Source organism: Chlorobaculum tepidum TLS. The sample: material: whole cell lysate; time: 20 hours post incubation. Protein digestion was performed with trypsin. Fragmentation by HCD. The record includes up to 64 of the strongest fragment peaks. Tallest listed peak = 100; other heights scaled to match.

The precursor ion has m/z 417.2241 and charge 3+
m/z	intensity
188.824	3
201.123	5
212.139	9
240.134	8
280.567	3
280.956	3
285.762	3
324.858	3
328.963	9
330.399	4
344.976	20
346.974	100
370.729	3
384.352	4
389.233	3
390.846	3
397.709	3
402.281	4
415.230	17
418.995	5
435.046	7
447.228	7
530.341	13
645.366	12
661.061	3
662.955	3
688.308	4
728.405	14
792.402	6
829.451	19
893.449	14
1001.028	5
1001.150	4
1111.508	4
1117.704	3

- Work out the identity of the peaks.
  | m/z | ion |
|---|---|
| 240.134 | b3-H2O |
| 402.281 | y3 |
| 415.230 | y7-CH4SO++ |
| 447.228 | y7++ |
| 530.341 | y4 |
| 645.366 | y5 |
| 728.405 | y6-CH4SO |
| 792.402 | y6 |
| 829.451 | y7-CH4SO |
| 893.449 | y7 |

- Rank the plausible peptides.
  1. VGTVTM[+15.9949]DQVRK 0.99

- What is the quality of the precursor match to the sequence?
  Calculated m/z 417.2238 implies an error of +0.7 ppm.